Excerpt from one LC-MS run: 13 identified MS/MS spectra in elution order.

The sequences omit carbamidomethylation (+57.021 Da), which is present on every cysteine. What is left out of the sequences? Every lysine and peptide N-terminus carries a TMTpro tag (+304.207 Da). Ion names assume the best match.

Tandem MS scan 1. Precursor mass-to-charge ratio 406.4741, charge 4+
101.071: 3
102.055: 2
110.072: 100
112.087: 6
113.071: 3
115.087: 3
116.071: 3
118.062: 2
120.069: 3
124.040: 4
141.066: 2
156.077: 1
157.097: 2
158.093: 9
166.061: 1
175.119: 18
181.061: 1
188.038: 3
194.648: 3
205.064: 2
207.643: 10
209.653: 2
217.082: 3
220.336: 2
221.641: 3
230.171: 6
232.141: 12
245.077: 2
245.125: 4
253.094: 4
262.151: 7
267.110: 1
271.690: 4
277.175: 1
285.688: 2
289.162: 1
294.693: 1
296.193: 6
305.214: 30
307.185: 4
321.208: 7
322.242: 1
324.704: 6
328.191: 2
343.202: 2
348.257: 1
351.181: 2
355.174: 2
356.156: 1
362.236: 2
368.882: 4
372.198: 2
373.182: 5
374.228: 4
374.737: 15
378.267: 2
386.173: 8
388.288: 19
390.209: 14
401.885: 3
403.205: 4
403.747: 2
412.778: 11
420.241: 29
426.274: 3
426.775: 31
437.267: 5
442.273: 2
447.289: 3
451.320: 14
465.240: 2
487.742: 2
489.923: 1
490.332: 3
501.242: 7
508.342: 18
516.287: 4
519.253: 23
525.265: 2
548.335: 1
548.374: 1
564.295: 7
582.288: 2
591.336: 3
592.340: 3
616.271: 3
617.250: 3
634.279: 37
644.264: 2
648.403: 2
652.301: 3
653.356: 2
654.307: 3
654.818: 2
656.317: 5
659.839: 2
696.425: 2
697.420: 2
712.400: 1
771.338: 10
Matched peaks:
  101.071 Imm-Q
  102.055 Imm-E
  110.072 Imm-H
  112.087 Imm-R-NH3
  158.093 y1-NH3
  175.119 y1
  217.082 internal DE-CO
  245.077 internal DE
  245.125 y2-NH3
  253.094 internal HD
  262.151 y2
  305.214 cleaved tag
  368.882 b4(3+)
  372.198 y3-H2O
  373.182 y3-NH3
  386.173 y6(2+)
  390.209 y3
  401.885 y7(3+)
  420.241 b1
  426.775 b2(2+)
  501.242 y4-H2O
  519.253 y4
  616.271 y5-H2O
  617.250 y5-NH3
  634.279 y5
  771.338 y6
Best hit: DKHDEQSR (secure)
Mass error: +0.2 ppm

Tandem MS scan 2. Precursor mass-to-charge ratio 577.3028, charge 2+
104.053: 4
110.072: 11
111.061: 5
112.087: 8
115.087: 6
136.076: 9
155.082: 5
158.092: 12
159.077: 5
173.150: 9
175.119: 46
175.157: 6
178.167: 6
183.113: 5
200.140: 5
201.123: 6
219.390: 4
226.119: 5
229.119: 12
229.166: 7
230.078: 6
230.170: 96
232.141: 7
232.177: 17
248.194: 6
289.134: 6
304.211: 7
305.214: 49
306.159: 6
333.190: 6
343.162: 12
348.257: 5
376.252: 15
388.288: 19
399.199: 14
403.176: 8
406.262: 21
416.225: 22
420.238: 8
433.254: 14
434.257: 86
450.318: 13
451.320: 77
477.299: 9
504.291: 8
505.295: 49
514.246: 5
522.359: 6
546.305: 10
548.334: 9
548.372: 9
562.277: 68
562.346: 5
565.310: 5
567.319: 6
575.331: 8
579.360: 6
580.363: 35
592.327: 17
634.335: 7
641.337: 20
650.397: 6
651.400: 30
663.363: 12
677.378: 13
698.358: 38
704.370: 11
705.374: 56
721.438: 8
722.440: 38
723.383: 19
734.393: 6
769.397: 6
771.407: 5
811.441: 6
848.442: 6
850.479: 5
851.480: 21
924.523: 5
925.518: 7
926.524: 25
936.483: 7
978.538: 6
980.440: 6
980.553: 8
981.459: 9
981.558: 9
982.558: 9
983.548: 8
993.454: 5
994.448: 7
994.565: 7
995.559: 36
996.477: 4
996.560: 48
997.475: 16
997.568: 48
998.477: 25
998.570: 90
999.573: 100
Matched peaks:
  104.053 Imm-M
  112.087 Imm-R-NH3
  158.092 y1-NH3
  175.119 y1
  289.134 y2-NH3
  305.214 cleaved tag
  306.159 y2
  348.257 a1
  376.252 b1
  403.176 y3-NH3
  477.299 b2
  562.277 y5
  592.327 b3
  663.363 b4
  848.442 b6
Best hit: ATDAANMR (probable)
Mass error: +2.5 ppm

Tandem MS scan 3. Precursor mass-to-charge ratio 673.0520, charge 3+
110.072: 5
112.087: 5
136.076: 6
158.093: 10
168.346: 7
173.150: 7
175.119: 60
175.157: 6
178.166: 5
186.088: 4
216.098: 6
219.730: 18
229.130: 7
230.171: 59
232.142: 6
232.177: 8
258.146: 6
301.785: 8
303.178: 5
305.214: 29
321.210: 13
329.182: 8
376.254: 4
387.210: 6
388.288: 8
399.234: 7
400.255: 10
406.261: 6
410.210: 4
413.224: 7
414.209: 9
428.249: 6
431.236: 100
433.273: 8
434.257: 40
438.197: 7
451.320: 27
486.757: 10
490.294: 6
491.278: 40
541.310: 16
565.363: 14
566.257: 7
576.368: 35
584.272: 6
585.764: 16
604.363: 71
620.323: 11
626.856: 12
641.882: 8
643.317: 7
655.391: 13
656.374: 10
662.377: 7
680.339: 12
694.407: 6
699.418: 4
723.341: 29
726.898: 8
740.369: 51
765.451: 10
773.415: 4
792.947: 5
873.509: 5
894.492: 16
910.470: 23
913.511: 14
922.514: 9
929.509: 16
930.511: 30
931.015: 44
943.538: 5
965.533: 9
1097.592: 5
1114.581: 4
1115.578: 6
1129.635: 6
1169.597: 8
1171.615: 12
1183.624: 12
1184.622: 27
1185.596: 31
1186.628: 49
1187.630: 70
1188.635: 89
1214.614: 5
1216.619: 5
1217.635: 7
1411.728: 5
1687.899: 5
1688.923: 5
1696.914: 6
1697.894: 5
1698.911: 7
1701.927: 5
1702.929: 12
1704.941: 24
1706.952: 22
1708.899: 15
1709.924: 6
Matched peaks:
  305.214 cleaved tag
  406.261 a1
  434.257 b1
  451.320 y1
  491.278 b2
  565.363 y2
  620.323 b3
  626.856 b6(2+)
  662.377 b7(2+)
  694.407 y3
  699.418 y7(2+)
  726.898 b8(2+)
  765.451 y4
  894.492 y5
  965.533 y6
Best hit: EGEKAEAENK (probable)
Mass error: +1.6 ppm
Probably mixed in: EGIPPDQQR [z=2] - y1 175.119, y2 303.178, y3 431.236, b3 604.363, y5 643.317, y6 740.369, y8 910.470

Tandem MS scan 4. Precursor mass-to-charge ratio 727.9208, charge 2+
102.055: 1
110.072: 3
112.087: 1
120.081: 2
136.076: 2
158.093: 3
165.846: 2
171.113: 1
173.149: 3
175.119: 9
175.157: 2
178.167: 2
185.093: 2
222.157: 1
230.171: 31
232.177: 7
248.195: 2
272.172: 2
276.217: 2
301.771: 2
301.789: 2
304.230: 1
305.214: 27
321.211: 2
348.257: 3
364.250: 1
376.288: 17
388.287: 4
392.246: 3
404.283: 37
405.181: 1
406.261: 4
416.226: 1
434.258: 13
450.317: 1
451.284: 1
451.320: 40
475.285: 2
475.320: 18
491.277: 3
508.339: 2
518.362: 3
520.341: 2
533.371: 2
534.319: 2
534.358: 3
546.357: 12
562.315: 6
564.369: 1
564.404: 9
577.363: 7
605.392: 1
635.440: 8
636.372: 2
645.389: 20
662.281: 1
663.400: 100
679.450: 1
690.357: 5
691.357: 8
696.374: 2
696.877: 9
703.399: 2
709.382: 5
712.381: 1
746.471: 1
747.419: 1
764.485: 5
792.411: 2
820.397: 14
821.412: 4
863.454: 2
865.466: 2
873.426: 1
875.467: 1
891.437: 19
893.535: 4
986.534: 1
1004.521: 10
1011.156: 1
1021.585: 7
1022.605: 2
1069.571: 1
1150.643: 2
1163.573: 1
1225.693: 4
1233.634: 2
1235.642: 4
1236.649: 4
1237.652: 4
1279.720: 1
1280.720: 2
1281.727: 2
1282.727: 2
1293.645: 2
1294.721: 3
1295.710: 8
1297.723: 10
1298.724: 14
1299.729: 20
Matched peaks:
  102.055 Imm-E
  305.214 cleaved tag
  406.261 a1
  434.258 b1
  451.320 y1
  491.277 b2
  534.319 a3
  562.315 b3
  564.404 y2
  635.440 y3
  691.357 b4
  746.471 y4-H2O
  764.485 y4
  820.397 b5
  873.426 b6-H2O
  891.437 b6
  1004.521 b7
  1021.585 y7
Best hit: EGAEEALK (secure)
Mass error: -0.2 ppm

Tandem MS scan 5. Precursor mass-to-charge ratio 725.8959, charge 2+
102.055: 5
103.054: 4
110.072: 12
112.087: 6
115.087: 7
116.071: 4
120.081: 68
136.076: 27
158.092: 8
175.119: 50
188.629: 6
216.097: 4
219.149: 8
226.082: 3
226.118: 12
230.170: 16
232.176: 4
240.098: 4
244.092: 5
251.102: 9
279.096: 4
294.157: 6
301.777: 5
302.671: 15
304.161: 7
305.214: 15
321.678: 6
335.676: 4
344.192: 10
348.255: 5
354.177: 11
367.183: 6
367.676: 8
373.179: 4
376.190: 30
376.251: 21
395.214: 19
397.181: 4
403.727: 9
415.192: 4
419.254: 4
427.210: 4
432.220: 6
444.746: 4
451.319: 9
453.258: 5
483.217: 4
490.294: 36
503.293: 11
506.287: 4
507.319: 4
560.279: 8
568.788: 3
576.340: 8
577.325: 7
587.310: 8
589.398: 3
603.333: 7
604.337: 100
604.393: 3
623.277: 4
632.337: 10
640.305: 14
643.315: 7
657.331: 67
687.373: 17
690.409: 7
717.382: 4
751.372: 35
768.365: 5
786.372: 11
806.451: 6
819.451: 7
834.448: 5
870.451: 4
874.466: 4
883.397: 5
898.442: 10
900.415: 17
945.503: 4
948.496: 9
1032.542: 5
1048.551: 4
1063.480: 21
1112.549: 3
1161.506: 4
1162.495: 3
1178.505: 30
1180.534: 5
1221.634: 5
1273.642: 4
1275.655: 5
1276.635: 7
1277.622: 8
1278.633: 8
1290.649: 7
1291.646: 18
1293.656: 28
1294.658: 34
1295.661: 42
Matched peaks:
  102.055 Imm-E
  112.087 Imm-R-NH3
  158.092 y1-NH3
  175.119 y1
  305.214 cleaved tag
  373.179 y3-NH3
  419.254 b1
  503.293 y4
  506.287 b2
  577.325 b3
  632.337 y5
  690.409 b4
  717.382 precursor-NH3(2+)
  819.451 b5
  874.466 y7
  945.503 y8
  948.496 b6
  1032.542 y9
Best hit: NSAIEELNTR (probable)
Mass error: +1.7 ppm

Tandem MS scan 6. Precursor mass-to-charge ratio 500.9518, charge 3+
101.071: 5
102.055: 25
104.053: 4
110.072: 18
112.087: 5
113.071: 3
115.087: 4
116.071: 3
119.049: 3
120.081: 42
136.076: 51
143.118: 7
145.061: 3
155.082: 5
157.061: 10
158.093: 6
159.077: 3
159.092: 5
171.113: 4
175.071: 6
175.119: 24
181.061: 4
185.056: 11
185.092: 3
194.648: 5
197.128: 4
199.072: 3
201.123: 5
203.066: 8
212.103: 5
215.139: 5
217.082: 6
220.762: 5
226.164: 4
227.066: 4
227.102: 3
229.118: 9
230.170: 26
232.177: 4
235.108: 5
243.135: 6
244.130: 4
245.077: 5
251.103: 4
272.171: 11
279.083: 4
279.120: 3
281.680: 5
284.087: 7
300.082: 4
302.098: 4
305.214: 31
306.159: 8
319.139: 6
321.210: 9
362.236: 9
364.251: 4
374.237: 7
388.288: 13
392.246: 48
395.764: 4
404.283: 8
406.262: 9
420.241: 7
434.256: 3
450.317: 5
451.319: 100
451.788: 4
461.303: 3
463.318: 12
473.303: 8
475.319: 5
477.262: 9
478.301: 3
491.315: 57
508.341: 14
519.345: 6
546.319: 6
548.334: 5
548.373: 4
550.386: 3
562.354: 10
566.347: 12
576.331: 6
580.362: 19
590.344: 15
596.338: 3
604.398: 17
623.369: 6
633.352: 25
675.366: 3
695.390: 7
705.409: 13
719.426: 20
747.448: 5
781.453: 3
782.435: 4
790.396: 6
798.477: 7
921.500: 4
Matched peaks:
  102.055 Imm-E
  226.164 y1(2+)
  281.680 y2-H2O(2+)
  305.214 cleaved tag
  364.251 a1
  392.246 b1
  451.319 y1
  463.318 a2
  473.303 b2-H2O
  491.315 b2
  562.354 y2-H2O
  580.362 y2
  604.398 b3
  695.390 y3
  719.426 b4
Best hit: SVLDSDEK (secure)
Mass error: +0.5 ppm

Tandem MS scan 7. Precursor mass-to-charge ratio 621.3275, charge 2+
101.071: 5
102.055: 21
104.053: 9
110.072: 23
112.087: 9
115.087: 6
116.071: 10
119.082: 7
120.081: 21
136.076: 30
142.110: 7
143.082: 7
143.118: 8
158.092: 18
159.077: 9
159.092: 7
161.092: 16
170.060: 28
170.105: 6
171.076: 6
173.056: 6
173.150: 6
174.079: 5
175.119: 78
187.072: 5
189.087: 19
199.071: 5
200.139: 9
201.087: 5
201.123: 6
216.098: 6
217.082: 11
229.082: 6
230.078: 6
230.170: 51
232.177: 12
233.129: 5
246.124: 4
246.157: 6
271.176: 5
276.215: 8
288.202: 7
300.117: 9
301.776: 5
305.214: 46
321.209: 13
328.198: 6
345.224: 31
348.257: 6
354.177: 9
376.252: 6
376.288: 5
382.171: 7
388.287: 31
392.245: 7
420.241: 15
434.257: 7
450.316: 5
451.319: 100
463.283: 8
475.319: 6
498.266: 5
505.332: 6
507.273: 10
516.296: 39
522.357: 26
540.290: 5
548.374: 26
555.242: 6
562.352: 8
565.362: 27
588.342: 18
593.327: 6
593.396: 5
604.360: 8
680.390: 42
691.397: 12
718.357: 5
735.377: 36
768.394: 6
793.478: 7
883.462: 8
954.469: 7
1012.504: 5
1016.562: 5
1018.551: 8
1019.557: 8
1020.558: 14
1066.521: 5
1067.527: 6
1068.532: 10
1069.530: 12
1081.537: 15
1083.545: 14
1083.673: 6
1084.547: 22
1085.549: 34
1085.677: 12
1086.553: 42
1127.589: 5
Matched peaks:
  102.055 Imm-E
  112.087 Imm-R-NH3
  120.081 Imm-F
  158.092 y1-NH3
  175.119 y1
  271.176 y2-NH3
  288.202 y2
  305.214 cleaved tag
  328.198 y3-NH3
  345.224 y3
  392.245 b1
  507.273 b2
  593.327 a3
  718.357 y6-NH3
  735.377 y6
  768.394 b4
  1067.527 b7
Best hit: SDNFEGLR (secure)
Mass error: +2.6 ppm

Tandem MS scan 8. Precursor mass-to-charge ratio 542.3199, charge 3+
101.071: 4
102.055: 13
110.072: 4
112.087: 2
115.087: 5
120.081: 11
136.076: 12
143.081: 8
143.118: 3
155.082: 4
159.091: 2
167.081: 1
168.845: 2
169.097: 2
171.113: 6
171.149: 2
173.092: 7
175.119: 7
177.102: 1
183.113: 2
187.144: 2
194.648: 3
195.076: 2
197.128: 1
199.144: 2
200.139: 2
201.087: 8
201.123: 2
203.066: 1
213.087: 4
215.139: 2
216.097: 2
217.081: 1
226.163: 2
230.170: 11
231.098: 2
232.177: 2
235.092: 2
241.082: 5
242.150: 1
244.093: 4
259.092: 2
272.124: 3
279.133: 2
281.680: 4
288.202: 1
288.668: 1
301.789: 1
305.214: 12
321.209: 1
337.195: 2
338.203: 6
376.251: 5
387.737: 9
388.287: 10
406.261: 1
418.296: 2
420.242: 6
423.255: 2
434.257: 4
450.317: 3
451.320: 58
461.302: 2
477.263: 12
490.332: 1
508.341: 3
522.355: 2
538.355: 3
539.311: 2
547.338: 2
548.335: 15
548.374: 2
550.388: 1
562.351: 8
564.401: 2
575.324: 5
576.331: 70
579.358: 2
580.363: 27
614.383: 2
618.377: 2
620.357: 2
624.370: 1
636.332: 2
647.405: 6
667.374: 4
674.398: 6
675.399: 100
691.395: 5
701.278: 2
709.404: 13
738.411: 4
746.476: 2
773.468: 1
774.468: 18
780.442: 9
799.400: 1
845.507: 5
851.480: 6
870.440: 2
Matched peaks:
  102.055 Imm-E
  115.087 internal AA-CO
  143.081 internal AA
  143.118 internal VA-CO
  171.113 internal VA
  171.149 internal VV-CO
  173.092 internal AE-CO
  199.144 internal VV
  201.087 internal AE
  226.163 y1(2+)
  231.098 internal EE-CO
  241.082 internal EE-H2O
  242.150 internal VAA
  259.092 internal EE
  272.124 internal AAE
  281.680 y2-H2O(2+)
  305.214 cleaved tag
  420.242 b1
  451.320 y1
  477.263 b2
  548.335 a3
  562.351 y2-H2O
  576.331 b3
  580.363 y2
  647.405 a4
  675.399 b4
  691.395 y3-H2O
  709.404 y3
  746.476 a5
  774.468 b5
  780.442 y4
  845.507 b6
  851.480 y5
Best hit: DGVVVAAEEK (secure)
Mass error: +3.1 ppm

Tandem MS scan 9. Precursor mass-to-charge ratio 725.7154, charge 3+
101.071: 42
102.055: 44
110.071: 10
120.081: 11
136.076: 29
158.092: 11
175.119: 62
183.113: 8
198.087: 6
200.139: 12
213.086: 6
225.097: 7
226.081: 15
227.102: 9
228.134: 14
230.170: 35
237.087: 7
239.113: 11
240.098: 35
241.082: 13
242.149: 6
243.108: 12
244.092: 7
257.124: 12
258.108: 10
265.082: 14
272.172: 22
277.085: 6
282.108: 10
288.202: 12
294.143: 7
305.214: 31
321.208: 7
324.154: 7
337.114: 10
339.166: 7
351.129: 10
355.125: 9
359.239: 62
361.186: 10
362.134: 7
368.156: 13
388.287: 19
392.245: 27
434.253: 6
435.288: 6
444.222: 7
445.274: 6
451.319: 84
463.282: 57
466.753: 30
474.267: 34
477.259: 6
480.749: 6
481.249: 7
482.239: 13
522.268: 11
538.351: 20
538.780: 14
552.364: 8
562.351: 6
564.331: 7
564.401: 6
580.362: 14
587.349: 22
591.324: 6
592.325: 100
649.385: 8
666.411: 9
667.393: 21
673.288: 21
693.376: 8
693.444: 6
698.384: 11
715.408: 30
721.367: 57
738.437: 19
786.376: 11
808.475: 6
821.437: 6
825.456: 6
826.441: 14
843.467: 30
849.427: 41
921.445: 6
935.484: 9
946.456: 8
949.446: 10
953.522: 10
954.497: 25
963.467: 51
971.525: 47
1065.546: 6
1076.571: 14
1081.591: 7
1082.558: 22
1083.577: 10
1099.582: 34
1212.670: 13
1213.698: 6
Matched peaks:
  101.071 Imm-Q
  102.055 Imm-E
  158.092 y1-NH3
  175.119 y1
  200.139 internal NL-CO
  228.134 internal NL
  240.098 internal EQ-H2O
  242.149 internal LQ
  243.108 internal QN
  257.124 internal QQ
  258.108 internal EQ
  288.202 y2
  305.214 cleaved tag
  359.239 y3
  392.245 b1
  435.288 a2
  445.274 b2-H2O
  463.282 b2
  474.267 y4
  477.259 y8-H2O(2+)
  564.331 a3
  587.349 y5
  592.325 b3
  693.376 a4
  698.384 y6-NH3
  715.408 y6
  721.367 b4
  825.456 y7-H2O
  826.441 y7-NH3
  843.467 y7
  849.427 b5
  953.522 y8-H2O
  954.497 y8-NH3
  963.467 b6
  971.525 y8
  1082.558 y9-NH3
  1099.582 y9
  1212.670 y10
Best hit: SAEEQNLQQQQLDALR (secure)
Mass error: -0.4 ppm

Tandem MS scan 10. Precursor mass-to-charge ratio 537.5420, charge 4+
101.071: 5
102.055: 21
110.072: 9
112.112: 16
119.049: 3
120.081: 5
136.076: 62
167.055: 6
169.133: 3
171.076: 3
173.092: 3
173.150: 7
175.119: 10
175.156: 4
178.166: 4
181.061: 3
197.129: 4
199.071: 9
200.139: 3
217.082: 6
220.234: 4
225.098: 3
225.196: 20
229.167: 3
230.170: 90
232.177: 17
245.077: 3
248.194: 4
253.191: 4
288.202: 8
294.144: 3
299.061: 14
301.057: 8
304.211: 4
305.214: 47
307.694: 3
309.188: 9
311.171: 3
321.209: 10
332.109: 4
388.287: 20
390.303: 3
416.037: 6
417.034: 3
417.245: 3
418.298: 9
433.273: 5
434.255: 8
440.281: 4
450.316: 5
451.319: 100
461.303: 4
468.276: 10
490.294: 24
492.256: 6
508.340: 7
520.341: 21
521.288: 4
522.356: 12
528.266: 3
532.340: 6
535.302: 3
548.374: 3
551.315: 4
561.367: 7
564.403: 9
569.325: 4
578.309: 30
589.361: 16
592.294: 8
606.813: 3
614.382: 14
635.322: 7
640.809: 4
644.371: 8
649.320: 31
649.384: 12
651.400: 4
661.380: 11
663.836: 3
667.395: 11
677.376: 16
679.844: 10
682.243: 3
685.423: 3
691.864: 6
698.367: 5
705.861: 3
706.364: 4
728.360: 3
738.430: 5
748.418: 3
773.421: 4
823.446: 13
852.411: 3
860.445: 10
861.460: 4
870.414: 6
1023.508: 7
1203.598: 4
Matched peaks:
  101.071 Imm-Q
  102.055 Imm-E
  110.072 Imm-H
  305.214 cleaved tag
  390.303 a1
  418.298 b1
  451.319 y1
  468.276 y5(2+)
  532.340 b2
  564.403 y2
  606.813 b8(2+)
  661.380 b3
  663.836 b9(2+)
  728.360 b10(2+)
Best hit: LNELGEHDNEQLK (probable)
Mass error: -5.9 ppm
Probably mixed in: QGVYSENLEIR [z=3] - y1 175.119, y2 288.202, y3 417.245, b2 490.294, b3 589.361, y5 644.371, y7 860.445, y8 1023.508

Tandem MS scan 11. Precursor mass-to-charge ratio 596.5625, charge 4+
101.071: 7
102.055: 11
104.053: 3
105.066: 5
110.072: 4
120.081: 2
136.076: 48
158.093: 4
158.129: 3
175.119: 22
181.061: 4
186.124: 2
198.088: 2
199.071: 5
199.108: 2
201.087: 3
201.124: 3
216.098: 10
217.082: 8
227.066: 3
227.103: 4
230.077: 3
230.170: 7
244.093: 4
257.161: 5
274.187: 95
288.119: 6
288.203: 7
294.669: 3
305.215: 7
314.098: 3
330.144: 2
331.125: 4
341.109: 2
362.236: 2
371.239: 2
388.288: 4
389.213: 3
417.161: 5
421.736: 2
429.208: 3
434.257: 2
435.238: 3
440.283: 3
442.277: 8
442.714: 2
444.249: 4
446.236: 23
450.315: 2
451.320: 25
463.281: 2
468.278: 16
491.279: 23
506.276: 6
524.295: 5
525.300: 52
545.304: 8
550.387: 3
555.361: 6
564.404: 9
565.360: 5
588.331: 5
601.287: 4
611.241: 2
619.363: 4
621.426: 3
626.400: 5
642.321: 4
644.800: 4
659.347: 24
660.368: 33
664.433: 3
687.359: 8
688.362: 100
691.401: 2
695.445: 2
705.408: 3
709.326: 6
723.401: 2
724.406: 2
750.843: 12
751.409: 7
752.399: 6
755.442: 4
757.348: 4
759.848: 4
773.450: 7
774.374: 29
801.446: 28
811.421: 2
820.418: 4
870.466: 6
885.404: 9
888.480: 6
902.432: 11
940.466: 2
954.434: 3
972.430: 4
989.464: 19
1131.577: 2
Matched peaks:
  102.055 Imm-E
  104.053 Imm-M
  110.072 Imm-H
  305.215 cleaved tag
  421.736 b5(2+)
  451.320 y1
  564.404 y2
  601.287 b8(2+)
  644.800 b9(2+)
  695.445 y3
  705.408 b4
  709.326 b10(2+)
  750.843 b11-H2O(2+)
  759.848 b11(2+)
Best hit: DTAIHEDDSETVAMIK (secure)
Mass error: -1.0 ppm
Probably mixed in: YGYLSQDNVGDVR [z=3] - y1 175.119, y2 274.187, y3 389.213, y4 446.236, b2 525.300, y5 545.304, y6 659.347, b3 688.362, y7 774.374, b4 801.446, b5 888.480, y8 902.432, y9 989.464

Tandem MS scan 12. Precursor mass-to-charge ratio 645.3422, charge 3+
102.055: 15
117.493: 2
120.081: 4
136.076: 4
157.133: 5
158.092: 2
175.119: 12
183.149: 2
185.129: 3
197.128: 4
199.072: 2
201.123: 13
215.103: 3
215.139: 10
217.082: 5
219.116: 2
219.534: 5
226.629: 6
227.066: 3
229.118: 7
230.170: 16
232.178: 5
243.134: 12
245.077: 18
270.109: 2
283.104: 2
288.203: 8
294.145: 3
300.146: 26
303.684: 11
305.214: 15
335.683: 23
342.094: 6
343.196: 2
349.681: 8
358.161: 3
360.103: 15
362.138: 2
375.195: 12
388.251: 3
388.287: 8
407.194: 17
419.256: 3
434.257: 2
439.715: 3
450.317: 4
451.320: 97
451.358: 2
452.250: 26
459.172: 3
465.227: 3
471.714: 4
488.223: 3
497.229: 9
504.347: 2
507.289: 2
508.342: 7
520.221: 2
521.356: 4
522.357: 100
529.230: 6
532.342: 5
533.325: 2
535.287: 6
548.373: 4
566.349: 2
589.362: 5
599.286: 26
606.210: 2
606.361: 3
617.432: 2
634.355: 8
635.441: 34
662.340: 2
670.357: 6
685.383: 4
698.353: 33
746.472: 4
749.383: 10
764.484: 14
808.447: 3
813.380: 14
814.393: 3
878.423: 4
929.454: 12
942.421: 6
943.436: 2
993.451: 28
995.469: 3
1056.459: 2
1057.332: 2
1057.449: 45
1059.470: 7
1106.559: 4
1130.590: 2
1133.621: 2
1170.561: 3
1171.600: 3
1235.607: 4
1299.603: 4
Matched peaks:
  102.055 Imm-E
  157.133 internal LA-CO
  185.129 internal LA
  201.123 internal DL-CO
  215.103 internal VD
  215.139 internal LE-CO
  217.082 internal DE-CO
  227.066 internal DE-H2O
  229.118 internal DL
  243.134 internal LE
  245.077 internal DE
  305.214 cleaved tag
  342.094 internal DED-H2O
  358.161 internal EDL
  360.103 internal DED
  362.138 internal M[Oxidation]VD
  451.320 y1
  452.250 b1
  459.172 internal VDED
  504.347 y2-H2O
  522.357 y2
  535.287 b2-CH4SO
  599.286 b2
  617.432 y3-H2O
  634.355 b3-CH4SO
  635.441 y3
  670.357 a3
  698.353 b3
  746.472 y4-H2O
  749.383 b4-CH4SO
  764.484 y4
  813.380 b4
  878.423 b5-CH4SO
  942.421 b5
  993.451 b6-CH4SO
  1057.449 b6
Best hit: M[Oxidation]M[Oxidation]VDEDLELAK (secure)
Mass error: +0.7 ppm

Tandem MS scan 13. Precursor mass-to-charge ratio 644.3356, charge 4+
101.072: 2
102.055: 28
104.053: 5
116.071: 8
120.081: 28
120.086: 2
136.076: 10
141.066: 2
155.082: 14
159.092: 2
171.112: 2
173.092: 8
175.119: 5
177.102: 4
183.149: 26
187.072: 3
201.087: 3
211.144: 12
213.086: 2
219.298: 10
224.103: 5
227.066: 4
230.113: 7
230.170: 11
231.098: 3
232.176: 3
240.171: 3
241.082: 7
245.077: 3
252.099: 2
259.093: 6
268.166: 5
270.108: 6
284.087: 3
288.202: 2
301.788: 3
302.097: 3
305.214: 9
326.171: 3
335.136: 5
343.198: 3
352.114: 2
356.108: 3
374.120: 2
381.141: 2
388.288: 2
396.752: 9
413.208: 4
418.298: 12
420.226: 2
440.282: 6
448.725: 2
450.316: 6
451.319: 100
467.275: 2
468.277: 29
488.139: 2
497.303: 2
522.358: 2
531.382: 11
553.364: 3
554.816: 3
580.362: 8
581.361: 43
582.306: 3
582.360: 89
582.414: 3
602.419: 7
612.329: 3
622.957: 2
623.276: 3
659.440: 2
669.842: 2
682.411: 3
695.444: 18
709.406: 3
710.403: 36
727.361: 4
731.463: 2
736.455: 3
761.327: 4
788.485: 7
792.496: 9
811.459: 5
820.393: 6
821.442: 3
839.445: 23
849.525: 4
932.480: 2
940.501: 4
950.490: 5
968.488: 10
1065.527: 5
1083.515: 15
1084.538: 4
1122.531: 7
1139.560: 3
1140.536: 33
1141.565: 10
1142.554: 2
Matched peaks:
  102.055 Imm-E
  120.081 Imm-F
  175.119 y1
  288.202 y2
  305.214 cleaved tag
  418.298 b1
  497.303 y6(2+)
  531.382 b2
  554.816 y7(2+)
  602.419 b3
  612.329 y8(2+)
  669.842 y9(2+)
  727.361 y10(2+)
  731.463 b4
  788.485 b5
  820.393 y12(2+)
Best hit: LIAEGFGEDDDDADSKLR (probable)
Mass error: +1.0 ppm
Probably mixed in: YLEEEDGPLMK [z=3] - y1 451.319, b2 581.361, y2 582.360, y3 695.444, b3 710.403, y4 792.496, b4 839.445, b5 968.488, b6 1083.515, b7 1140.536

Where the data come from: In terms of species, the sample is from Arabidopsis thaliana. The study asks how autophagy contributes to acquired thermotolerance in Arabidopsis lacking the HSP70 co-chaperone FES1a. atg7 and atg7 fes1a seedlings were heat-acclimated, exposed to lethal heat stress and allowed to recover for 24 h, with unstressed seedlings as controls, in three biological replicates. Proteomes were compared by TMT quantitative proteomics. Conditions of this sample: material: seedlings; medium: MS solid medium. Enzyme: trypsin. MS/MS on Q Exactive HF, fragmentation by HCD.